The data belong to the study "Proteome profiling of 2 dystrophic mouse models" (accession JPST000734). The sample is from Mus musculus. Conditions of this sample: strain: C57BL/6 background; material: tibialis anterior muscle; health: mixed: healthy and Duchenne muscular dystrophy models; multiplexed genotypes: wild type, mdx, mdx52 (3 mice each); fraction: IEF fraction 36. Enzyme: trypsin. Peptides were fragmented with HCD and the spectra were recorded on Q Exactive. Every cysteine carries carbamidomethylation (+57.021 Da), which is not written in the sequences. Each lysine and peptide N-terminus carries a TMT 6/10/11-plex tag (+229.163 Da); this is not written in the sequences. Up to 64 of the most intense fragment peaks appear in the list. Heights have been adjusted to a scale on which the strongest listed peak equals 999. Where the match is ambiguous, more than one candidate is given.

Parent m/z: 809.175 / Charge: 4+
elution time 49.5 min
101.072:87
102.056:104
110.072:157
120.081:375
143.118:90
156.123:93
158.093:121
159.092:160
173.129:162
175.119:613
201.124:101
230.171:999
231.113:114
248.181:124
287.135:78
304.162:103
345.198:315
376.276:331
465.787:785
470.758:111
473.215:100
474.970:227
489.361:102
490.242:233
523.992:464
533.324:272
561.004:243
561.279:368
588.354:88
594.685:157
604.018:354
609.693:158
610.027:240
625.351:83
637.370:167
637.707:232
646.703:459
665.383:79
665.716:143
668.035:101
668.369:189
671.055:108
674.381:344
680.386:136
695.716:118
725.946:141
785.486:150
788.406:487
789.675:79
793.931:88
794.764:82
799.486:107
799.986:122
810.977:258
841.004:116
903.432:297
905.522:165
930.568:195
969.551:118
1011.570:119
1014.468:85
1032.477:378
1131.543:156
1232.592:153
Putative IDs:
  DKLDKYFM[Oxidation]EQTVEDNLAWER, 99%
Formula: C136[13C]12H228N31[15N]3O44S; Explained intensity: 55%; Cleavages seen: 14 of 19; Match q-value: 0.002; Organism: Mus musculus; Measured neutral mass: 3232.671 Da; Residues whose order the peaks leave open: K2-D4, K5-Y6, M8-E9, N15-L16
Annotated peaks: Q immonium = 101.07; E immonium = 102.06; F immonium = 120.08; y1-NH3 = 158.09; W immonium = 159.09; internal TV-CO = 173.13; y1 = 175.12; internal TV = 201.12; whole tag = 230.17; y2-NH3 = 287.14; y2 = 304.16; b1 = 345.20; b4++ = 465.79; y3-NH3 = 473.22; y3 = 490.24; b7+++ = 533.32; y4 = 561.28; b9+++ = 625.35; b10+++ = 668.04; b10+++ M+1 = 668.37; b6++ = 725.95; y6 = 788.41; b7++ = 799.49; b7++ M+1 = 799.99; y7 = 903.43; b4 = 930.57; y8-H2O = 1014.47; y8 = 1032.48; y9 = 1131.54; y10 = 1232.59